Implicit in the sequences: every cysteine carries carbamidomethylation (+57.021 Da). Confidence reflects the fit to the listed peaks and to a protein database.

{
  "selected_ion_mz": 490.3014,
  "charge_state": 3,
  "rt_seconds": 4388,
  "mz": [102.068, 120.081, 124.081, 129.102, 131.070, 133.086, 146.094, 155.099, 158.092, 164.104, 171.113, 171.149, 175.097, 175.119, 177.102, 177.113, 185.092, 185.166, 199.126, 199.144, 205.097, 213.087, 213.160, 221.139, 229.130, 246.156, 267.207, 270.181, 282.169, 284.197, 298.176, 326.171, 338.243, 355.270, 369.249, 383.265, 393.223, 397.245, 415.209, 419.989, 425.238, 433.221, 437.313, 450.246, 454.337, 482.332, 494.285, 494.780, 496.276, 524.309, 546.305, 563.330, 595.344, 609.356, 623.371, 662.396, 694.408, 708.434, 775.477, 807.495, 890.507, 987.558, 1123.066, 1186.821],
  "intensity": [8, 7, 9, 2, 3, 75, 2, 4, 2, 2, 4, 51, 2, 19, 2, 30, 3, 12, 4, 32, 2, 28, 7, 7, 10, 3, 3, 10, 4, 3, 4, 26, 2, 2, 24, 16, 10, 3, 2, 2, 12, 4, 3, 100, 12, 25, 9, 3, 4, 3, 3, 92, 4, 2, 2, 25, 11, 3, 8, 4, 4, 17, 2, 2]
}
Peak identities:
175.119: y1 +R
246.156: y2 +A
393.223: y3 +F
450.246: y4 +G
563.330: y5 +I
282.169: y5++
662.396: y6 +V
775.477: y7 +I
890.507: y8 +D
987.558: y9 +P
494.285: y9++
199.144: b2 +VV
369.249: b4 +LG
482.332: b5 +I
694.408: b7 +PD
807.495: b8 +I
158.092: y1-NH3
229.130: y2-NH3
433.221: y4-NH3
546.305: y5-NH3
171.149: a2
454.337: a5
171.113: int LG
177.102: int GF-CO
185.092: int PD-CO
185.166: int VL-CO
205.097: int GF
213.087: int PD
213.160: int VL
270.181: int VLG
284.197: int LGI
326.171: int IPD
383.265: int VLGI
425.238: int PDIV
595.344: int PDIVIG
120.081: immonium F
Top hit: VVLGIPDIVIGFAR
Match confidence: 99%
Runners-up: n/a
Modifications: none; Formula: C70H117N17O17; Theoretical neutral mass: 1467.8813 Da; Explained intensity: 76%; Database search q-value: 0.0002; Residues whose order the peaks leave open: L3-G4

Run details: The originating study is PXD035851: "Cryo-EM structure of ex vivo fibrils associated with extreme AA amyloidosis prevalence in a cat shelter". Organism(s): Felis catus. The sample: strain: domestic short hair; material: kidney; health: AA amyloidosis with renal failure; setting: animal shelter. enzyme=trypsin. How were the spectra acquired? On Q Exactive, using HCD.